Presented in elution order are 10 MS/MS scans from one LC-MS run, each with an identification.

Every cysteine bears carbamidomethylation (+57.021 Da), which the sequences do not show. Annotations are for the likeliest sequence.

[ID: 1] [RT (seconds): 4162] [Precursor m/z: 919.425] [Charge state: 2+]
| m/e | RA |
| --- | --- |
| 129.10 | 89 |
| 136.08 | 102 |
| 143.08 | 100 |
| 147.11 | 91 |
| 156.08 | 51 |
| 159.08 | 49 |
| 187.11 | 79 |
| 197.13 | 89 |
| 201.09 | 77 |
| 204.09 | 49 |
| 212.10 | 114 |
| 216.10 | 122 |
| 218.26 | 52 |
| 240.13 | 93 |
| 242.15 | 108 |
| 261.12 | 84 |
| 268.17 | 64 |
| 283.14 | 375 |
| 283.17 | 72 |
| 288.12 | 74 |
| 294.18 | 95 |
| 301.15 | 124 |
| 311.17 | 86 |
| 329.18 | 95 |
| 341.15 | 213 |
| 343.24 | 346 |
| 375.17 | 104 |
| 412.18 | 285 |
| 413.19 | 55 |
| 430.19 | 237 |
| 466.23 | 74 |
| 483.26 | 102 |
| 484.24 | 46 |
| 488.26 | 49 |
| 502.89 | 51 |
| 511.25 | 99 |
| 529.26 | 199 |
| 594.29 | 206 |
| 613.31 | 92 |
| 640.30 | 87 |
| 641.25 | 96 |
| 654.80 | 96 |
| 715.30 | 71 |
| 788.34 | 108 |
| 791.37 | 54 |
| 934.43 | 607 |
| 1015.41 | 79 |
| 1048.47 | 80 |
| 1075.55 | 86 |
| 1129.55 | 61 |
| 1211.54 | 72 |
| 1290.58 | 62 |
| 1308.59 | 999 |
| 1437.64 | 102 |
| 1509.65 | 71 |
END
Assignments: 147.11 = y1 +K | 294.18 = y2 +F | 594.29 = y5 +NAD | 934.43 = y8 +PNE | 1048.47 = y9 +N | 1211.54 = y10 +Y | 1308.59 = y11 +P | 654.80 = y11^2+ | 1437.64 = y12 +E | 143.08 = b2 +AA | 242.15 = b3 +V | 329.18 = b4 +S | 529.26 = b6 +AE | 129.10 = y1-H2O | 1290.58 = y11-H2O | 311.17 = b4-H2O | 511.25 = b6-H2O | 159.08 = internal SA | 187.11 = internal VS | 201.09 = internal AE | 212.10 = internal NP | 261.12 = internal PY | 288.12 = internal SAE | 341.15 = internal PNE | 375.17 = internal PYN | 641.25 = internal PNENAD | 715.30 = internal PYNPNE | 136.08 = imm(Y)
What it could be: {"AAVSAEPYNPNENADFK picked at isotope +1": 0.90}

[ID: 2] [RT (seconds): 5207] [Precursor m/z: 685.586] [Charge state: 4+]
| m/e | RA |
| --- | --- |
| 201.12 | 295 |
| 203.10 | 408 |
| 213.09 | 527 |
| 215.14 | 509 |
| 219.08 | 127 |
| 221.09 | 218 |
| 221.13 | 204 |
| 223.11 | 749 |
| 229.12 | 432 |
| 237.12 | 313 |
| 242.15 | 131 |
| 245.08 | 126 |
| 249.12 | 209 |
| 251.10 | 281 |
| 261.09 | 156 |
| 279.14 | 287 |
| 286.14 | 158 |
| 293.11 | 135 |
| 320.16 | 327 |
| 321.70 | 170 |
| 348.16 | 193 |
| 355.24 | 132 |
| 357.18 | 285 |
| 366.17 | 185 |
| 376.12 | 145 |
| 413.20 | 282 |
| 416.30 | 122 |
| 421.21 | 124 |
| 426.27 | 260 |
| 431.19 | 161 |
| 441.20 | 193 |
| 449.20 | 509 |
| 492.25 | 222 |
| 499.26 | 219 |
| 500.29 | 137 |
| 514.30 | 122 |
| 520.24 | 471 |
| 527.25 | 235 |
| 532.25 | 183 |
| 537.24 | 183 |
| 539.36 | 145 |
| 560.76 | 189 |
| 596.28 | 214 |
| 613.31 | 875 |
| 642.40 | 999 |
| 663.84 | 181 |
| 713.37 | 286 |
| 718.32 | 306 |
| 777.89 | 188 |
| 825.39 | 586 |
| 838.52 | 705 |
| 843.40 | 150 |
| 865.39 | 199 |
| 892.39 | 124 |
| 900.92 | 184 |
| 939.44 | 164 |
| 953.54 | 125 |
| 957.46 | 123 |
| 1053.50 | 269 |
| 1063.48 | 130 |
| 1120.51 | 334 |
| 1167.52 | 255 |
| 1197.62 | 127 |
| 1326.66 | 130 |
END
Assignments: 416.30 = y3 +IRK | 642.40 = y5 +PE | 321.70 = y5^2+ | 838.52 = y7 +PV | 953.54 = y8 +D | 1197.62 = y10 +DE | 1326.66 = y11 +E | 663.84 = y11^2+ | 713.37 = y12^2+ +V | 777.89 = y13^2+ +E | 843.40 = y14^2+ +M | 900.92 = y15^2+ +D | 957.46 = y16^2+ +L | 499.26 = b4 | 613.31 = b5 +N | 825.39 = b7 +PD | 413.20 = b7^2+ | 1053.50 = b9 +LD | 527.25 = b9^2+ | 596.28 = b5-NH3 | 1167.52 = b10-NH3 | 201.12 = internal DL-CO | 213.09 = internal PD | 229.12 = internal DL | 245.08 = internal ED | 261.09 = internal ME | 376.12 = internal DME | 441.20 = internal PDLD
What it could be: {"QRVDNPDLDMEVEDEDPVPEIRK picked at isotope +1": 0.99}

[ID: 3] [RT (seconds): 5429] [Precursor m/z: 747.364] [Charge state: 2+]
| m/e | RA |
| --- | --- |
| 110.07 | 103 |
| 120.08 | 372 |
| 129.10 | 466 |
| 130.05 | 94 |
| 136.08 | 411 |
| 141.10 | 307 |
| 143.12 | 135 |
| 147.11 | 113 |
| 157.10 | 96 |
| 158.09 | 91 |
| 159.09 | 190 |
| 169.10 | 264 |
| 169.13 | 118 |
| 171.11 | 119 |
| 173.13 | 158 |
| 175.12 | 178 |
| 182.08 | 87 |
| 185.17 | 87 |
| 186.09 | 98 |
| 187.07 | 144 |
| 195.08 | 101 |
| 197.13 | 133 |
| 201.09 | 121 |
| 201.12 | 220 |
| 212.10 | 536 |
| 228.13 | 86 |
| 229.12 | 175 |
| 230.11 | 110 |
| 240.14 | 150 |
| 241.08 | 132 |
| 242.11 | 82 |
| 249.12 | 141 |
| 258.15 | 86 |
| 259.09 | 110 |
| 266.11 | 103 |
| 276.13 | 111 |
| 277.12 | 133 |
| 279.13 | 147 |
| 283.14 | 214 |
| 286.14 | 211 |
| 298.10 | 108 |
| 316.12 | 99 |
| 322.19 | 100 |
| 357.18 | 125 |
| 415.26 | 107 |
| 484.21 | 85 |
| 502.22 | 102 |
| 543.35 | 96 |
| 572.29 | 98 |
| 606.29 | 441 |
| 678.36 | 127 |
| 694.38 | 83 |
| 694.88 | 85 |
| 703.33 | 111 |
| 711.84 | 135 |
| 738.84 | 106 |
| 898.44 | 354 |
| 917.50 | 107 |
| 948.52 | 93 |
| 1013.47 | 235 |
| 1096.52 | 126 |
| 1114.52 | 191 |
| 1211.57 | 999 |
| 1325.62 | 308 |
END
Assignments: 175.12 = y1 +R | 322.19 = y2 +F | 678.36 = y5 +NEI | 898.44 = y7 +GY | 1013.47 = y8 +D | 1114.52 = y9 +T | 1211.57 = y10 +P | 606.29 = y10^2+ | 1325.62 = y11 +N | 711.84 = y12^2+ +P | 169.10 = b2 +AP | 283.14 = b3 +N | 158.09 = y1-NH3 | 1096.52 = y9-H2O | 703.33 = y12-NH3^2+ | 266.11 = b3-NH3 | 141.10 = a2 | 738.84 = parent-NH3^2+ | 212.10 = internal PN | 357.18 = internal NEI | 120.08 = imm(F) | 136.08 = imm(Y)
What it could be: {"APNPTDGYNEIFR": 0.99}

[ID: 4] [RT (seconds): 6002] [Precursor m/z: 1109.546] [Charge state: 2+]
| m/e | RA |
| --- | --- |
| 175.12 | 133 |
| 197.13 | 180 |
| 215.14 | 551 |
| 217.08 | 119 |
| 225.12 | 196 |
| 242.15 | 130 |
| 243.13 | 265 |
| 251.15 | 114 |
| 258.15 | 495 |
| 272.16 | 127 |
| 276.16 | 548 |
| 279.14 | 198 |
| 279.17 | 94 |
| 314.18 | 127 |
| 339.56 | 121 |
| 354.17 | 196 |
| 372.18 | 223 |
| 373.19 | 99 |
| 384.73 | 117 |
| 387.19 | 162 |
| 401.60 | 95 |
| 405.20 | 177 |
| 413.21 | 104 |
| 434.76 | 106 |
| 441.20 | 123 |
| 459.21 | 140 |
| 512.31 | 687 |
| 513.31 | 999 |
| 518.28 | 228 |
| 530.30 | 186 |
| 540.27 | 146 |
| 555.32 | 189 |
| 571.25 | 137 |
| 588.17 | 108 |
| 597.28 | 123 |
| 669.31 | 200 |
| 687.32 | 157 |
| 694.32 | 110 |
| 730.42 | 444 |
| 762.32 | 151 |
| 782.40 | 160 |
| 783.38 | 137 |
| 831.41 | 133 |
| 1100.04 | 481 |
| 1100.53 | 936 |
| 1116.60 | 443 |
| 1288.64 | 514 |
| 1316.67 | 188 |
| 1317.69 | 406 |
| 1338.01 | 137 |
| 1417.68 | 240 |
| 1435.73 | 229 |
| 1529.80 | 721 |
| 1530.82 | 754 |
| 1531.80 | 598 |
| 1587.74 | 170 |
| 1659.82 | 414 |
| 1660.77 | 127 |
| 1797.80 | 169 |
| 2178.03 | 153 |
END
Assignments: 276.16 = y2 +EK | 405.20 = y3 +E | 518.28 = y4 +L | 1116.60 = y9 | 1288.64 = y11 +GD | 1417.68 = y12 +E | 1659.82 = y14 +EL | 243.13 = b2 +EL | 372.18 = b3 +E | 459.21 = b4 +S | 687.32 = b6 +VE | 258.15 = y2-H2O | 387.19 = y3-H2O | 225.12 = b2-H2O | 354.17 = b3-H2O | 441.20 = b4-H2O | 540.27 = b5-H2O | 669.31 = b6-H2O | 782.40 = b7-H2O | 215.14 = a2 | 1100.04 = parent-H2O^2+ | 1100.53 = parent-NH3^2+ | 217.08 = internal ES
What it could be: {"ELESVELEGDERLAELEEK picked at isotope +1": 0.99}

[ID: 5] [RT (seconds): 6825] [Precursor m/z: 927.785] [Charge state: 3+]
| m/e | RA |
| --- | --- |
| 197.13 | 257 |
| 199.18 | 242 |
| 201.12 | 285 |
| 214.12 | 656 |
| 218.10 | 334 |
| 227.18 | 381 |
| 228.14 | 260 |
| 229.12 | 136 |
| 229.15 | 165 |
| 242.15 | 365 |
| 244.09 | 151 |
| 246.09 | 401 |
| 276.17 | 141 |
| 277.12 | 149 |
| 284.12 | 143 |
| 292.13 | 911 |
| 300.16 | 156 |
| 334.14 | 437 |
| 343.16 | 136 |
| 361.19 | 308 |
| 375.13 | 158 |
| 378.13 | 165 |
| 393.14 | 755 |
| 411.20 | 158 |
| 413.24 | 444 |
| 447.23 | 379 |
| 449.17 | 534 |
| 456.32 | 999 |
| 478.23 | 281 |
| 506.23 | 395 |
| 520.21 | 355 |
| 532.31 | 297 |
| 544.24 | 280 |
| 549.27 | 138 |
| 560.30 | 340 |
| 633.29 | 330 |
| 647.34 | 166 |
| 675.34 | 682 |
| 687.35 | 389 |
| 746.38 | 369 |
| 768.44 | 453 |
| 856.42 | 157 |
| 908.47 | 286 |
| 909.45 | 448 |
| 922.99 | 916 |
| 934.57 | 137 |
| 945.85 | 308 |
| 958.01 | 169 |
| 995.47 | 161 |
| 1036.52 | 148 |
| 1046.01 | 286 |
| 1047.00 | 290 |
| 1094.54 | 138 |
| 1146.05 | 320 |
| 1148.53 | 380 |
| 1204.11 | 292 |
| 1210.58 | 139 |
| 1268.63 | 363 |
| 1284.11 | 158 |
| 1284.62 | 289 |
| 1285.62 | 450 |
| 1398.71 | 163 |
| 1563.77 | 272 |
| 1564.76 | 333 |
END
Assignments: 276.17 = y2 +TR | 1148.53 = y10 | 909.45 = y16^2+ | 995.47 = y18^2+ +GD | 1046.01 = y19^2+ +T | 1146.05 = y21^2+ +SL | 1210.58 = y22^2+ +E | 1284.11 = y23^2+ +F | 214.12 = b2 +NV | 361.19 = b3 +F | 856.42 = b16-H2O^2+ | 1284.62 = y23^2+ iso1
What it could be: {"NVFESLTGDLAGKYHPLDGMTEETR picked at isotope +1": 0.90}

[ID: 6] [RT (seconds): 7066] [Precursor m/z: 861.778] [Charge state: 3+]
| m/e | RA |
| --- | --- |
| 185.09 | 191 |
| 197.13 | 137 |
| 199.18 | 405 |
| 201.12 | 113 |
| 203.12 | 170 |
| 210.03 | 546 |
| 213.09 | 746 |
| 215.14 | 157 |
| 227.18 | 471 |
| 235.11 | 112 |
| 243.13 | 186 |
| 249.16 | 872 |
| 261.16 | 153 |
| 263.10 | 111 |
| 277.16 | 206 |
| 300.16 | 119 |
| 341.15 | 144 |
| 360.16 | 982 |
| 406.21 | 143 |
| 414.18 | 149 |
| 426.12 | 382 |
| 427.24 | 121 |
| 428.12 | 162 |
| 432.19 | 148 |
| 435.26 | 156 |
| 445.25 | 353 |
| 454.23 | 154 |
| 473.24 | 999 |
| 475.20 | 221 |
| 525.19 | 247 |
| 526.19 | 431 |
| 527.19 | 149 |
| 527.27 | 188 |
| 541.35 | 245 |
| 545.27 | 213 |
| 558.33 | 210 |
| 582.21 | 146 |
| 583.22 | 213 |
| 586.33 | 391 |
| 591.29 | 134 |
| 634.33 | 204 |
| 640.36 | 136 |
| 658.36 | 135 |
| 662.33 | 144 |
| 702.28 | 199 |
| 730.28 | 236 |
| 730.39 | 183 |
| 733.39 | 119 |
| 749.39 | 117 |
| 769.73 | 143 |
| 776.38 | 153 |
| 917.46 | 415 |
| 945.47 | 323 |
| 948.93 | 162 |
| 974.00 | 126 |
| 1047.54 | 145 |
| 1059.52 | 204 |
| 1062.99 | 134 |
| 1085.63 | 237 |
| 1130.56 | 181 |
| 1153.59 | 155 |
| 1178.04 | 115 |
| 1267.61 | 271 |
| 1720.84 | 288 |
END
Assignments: 406.21 = y3 +CVK | 634.33 = y5 +VE | 733.39 = y6 +V | 945.47 = y8 +PD | 473.24 = y8^2+ | 1059.52 = y9 +N | 1130.56 = y10 +A | 1267.61 = y11 +H | 1720.84 = y15 | 917.46 = y16^2+ +I | 974.00 = y17^2+ +L | 1047.54 = y18^2+ +F | 1153.59 = y20^2+ +PD | 277.16 = b2 +YL | 749.39 = b6 | 249.16 = a2 | 341.15 = internal PEN | 360.16 = internal PDF | 454.23 = internal IPEN | 586.33 = internal PDFLI | 591.29 = internal PENIH | 662.33 = internal PENIHA
What it could be: {"YLPDFLIPENIHANPDVVECVK picked at isotope +1": 0.99}

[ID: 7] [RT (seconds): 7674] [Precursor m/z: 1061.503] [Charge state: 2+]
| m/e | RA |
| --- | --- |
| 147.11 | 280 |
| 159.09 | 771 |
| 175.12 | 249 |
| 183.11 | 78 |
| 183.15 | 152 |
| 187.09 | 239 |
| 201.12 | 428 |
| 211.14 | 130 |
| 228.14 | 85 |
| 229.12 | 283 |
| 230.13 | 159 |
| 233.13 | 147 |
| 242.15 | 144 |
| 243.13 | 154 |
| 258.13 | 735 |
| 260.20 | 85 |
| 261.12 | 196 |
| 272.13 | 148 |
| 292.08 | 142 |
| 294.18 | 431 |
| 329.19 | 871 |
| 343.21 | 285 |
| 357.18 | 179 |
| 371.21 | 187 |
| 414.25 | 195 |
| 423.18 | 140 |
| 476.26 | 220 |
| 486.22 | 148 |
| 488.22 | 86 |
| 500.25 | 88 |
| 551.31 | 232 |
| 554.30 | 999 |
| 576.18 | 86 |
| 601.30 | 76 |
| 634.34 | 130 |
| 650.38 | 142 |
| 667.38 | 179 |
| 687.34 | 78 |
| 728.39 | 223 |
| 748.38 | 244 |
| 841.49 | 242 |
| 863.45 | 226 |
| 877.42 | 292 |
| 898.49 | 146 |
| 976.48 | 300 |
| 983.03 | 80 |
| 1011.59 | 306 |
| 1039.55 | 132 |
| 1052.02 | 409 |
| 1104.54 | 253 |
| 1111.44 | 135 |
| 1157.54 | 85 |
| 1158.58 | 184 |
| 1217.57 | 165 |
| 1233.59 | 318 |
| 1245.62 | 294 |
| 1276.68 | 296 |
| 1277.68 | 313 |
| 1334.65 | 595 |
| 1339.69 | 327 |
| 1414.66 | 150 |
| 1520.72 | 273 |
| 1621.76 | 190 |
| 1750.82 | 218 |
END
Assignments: 175.12 = y1 +R | 329.19 = y3 +PG | 476.26 = y4 +F | 634.34 = y6 +GT | 748.38 = y7 +N | 877.42 = y8 +E | 976.48 = y9 +V | 1104.54 = y10 +Q | 1233.59 = y11 +E | 1334.65 = y12 +T | 1520.72 = y13 +W | 1621.76 = y14 +T | 1750.82 = y15 +E | 258.13 = b2 +AW | 371.21 = b3 +I | 500.25 = b4 +E | 601.30 = b5 +T | 230.13 = a2 | 1052.02 = parent-H2O^2+ | 201.12 = internal VE-CO | 228.14 = internal QV | 229.12 = internal VE | 243.13 = internal IE | 357.18 = internal EQV | 486.22 = internal EQVE | 159.09 = imm(W)
What it could be: {"AWIETWTEQVENGTFPGR picked at isotope +1": 0.90}

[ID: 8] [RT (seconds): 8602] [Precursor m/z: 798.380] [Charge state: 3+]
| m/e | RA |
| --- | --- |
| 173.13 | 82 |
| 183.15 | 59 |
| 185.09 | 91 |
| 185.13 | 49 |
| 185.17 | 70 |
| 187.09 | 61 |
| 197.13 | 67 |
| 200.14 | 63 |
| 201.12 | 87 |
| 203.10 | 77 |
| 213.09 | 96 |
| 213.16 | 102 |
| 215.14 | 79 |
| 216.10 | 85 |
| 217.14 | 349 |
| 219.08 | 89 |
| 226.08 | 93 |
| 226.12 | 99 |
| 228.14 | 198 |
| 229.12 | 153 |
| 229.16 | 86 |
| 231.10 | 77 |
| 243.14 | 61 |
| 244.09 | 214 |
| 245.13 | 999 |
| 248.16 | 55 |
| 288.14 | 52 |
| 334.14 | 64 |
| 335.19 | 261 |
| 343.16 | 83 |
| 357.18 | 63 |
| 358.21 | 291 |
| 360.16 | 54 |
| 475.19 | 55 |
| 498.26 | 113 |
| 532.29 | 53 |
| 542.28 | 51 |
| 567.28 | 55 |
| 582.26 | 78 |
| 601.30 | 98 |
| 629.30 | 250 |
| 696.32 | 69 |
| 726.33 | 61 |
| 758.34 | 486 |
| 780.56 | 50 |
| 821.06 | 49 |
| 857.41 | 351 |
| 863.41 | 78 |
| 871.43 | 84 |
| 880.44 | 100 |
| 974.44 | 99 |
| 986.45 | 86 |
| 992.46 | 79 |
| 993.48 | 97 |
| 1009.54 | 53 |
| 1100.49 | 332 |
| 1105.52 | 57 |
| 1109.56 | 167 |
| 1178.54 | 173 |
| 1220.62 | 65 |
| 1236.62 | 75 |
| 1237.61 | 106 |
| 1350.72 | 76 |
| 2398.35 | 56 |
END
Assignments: 248.16 = y2 +TK | 335.19 = y3 +S | 498.26 = y4 +Y | 629.30 = y5 +M | 758.34 = y6 +E | 857.41 = y7 +V | 986.45 = y8 +E | 1100.49 = y9 +N | 231.10 = b2 +ET | 863.41 = b7 | 992.46 = b8 +E | 1178.54 = b9 +W | 213.09 = b2-H2O | 360.16 = b3-H2O | 475.19 = b4-H2O | 974.44 = b8-H2O | 203.10 = a2 | 343.16 = internal NEV | 357.18 = internal LNE | 993.48 = b8 iso1
What it could be: {"ETFDKLEEWLNEVEMYSTK picked at isotope +2": 0.99}

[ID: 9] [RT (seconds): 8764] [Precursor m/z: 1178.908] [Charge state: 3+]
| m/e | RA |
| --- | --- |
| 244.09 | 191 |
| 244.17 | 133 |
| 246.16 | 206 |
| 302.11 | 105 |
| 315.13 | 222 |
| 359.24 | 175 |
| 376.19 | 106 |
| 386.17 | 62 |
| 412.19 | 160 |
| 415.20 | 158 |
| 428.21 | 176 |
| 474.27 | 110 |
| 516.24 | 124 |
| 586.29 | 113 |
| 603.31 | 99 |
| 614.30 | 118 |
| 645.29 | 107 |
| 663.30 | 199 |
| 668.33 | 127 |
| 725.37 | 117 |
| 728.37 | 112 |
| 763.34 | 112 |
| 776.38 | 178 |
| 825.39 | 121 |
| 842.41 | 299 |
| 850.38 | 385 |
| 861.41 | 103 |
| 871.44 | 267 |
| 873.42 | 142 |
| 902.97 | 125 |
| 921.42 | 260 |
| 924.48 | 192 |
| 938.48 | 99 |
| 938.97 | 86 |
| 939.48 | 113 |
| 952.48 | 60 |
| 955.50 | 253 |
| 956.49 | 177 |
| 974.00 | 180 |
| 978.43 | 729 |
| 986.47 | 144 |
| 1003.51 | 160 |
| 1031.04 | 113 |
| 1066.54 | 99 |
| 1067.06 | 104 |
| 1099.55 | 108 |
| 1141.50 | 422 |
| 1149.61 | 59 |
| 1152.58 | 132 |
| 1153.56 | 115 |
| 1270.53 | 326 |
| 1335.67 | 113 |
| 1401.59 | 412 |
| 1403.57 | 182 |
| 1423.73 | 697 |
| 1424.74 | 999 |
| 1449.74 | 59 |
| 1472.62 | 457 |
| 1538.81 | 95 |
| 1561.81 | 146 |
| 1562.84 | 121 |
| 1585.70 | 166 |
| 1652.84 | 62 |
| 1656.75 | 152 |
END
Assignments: 246.16 = y2 +AR | 359.24 = y3 +I | 474.27 = y4 +D | 603.31 = y5 +E | 763.34 = y6 +C | 850.38 = y7 +S | 921.42 = y8 +A | 978.43 = y9 +G | 1141.50 = y10 +Y | 1270.53 = y11 +E | 1401.59 = y12 +M | 1472.62 = y13 +A | 1585.70 = y14 +L | 1656.75 = y15 +A | 924.48 = b8 | 1149.61 = b11 +PGA | 1335.67 = b13 +GE | 668.33 = b13^2+ | 1561.81 = b15 +LI | 902.97 = b17^2+ +NE | 938.48 = b18^2+ +A | 974.00 = b19^2+ +A | 586.29 = y5-NH3 | 1003.51 = b9-H2O | 244.09 = internal NE | 315.13 = internal NEA | 386.17 = internal NEAA | 412.19 = internal PGAGE | 428.21 = internal INEA
What it could be: {"LLGVHMICPGAGELINEAALAMEYGASCEDIAR picked at isotope +3": 0.98}

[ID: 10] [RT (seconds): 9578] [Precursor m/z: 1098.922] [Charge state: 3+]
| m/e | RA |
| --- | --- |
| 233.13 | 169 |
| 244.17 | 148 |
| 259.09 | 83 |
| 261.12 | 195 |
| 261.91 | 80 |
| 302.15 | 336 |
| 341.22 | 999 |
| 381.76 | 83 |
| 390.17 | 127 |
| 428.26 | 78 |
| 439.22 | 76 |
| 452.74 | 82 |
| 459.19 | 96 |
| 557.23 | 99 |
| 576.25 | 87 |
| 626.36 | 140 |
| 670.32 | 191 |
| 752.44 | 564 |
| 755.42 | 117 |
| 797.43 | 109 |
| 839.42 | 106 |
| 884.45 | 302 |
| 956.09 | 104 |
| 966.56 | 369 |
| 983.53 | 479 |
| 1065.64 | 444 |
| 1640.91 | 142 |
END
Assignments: 244.17 = y2 +PK | 341.22 = y3 +P | 428.26 = y4 +S | 752.44 = y7 +PNL | 966.56 = y9 +TL | 1065.64 = y10 +V | 1640.91 = y15 | 626.36 = b6 | 755.42 = b7 +E | 884.45 = b8 +E | 983.53 = b9 +V | 233.13 = internal PY-CO | 259.09 = internal EE | 261.12 = internal PY | 390.17 = internal PYE | 670.32 = internal PTGWDI
What it could be: {"AAWLALEEVPTGWDIPYESVVTLPNLSPPK picked at isotope +2": 0.90}

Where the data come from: Species sampled: Nematostella vectensis. Sample details: material: whole polyps (3 females pooled); strain: North Carolina population; treatment: control (20 °C, normal conditions). The proteins were cleaved with trypsin. Instrument: Q Exactive; fragmentation: HCD.